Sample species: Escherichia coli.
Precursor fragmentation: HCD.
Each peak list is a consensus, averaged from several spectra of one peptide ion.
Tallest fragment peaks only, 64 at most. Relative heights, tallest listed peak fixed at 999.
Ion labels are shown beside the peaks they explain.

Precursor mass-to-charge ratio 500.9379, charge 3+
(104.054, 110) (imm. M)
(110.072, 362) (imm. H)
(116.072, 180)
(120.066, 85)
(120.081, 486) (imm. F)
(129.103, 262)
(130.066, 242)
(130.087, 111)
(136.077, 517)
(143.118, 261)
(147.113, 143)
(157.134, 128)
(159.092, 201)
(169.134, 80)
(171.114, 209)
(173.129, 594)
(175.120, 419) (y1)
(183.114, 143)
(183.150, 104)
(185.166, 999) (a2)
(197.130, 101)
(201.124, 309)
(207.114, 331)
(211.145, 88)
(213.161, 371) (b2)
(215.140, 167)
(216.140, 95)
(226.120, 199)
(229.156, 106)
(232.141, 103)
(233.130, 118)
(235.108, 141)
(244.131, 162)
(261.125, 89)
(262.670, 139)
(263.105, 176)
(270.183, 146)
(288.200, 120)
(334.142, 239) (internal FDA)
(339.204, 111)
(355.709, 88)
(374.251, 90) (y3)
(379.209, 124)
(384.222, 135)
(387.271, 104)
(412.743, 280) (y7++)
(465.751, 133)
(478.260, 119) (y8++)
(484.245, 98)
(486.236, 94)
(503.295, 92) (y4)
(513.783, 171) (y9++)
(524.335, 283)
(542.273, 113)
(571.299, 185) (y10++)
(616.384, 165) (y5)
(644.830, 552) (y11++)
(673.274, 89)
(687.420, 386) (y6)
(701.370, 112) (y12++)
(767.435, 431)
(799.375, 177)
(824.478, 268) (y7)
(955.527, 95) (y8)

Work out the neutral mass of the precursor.
By the relation M = (m/z − 1.00728) × 3, M is 1499.792 Da.

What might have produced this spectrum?
VIFDAMHALEAKR
Conf.: 99%

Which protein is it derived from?
PEP-dependent dihydroxyacetone kinase, phosphoryl donor subunit DhaM (dhaM, P37349), residues 120 to 132.